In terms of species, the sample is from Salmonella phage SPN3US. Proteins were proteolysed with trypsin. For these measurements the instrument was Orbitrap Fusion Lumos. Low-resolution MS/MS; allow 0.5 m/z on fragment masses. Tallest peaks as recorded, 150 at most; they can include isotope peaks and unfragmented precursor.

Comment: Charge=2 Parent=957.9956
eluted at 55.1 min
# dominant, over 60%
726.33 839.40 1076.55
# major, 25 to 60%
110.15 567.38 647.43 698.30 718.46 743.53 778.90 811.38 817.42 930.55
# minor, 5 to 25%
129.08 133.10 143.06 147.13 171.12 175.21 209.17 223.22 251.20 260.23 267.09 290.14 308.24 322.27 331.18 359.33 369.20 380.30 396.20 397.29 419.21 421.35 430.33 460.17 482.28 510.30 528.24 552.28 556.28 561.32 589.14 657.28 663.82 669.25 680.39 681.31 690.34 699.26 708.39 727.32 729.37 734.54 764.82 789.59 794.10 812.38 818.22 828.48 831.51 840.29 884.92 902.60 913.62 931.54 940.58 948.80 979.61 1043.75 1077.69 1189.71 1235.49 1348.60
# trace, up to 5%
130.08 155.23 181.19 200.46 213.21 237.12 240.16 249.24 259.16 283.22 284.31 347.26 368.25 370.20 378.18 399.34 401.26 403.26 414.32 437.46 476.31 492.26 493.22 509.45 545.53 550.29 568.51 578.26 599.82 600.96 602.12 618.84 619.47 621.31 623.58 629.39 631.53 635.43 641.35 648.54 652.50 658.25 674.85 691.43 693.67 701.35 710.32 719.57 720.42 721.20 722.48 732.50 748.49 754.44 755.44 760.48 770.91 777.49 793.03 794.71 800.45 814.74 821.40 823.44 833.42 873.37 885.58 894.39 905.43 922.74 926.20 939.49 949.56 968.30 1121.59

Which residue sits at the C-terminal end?
K, lysine.

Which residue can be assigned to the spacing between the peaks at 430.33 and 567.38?
It works out to 137.05, which fits histidine (H) (residue mass 137.06).

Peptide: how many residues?
Its length is 17 residues.

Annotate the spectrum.
147.13: y1 +K | 260.23: y2 +L | 359.33: y3 +V | 430.33: y4 +A | 567.38: y5 +H | 680.39: y6 +I | 979.61: y9 +GQN | 1076.55: y10 +P | 1189.71: y11 +L | 171.12: b2 +GL | 331.18: b3 +C(cam) | 460.17: b4 +E | 589.14: b5 +E | 726.33: b6 +H | 839.40: b7 +L | 1121.59: b10 +PGQ | 1235.49: b11 +N | 1348.60: b12 +I | 743.53: b13++ +H | 778.90: b14++ +A | 828.48: b15++ +V | 129.08: y1-H2O | 777.49: y7-NH3 | 708.39: b6-H2O | 821.40: b7-H2O | 143.06: a2 | 698.30: a6 | 811.38: a7 | 110.15: imm(H) | 568.51: y5 M+1 | 727.32: b6 M+1 | 840.29: b7 M+1 | 1077.69: y10 M+1

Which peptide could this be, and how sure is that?
GLC(cam)EEHLPGQNIHAVLK
Estimated confidence: 0.99

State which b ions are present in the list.
b2, b3, b4, b5, b6, b7, b10, b11, b12, b13, b14 and b15.

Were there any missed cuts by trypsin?
Zero.

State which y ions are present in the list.
y1, y2, y3, y4, y5, y6, y9, y10 and y11.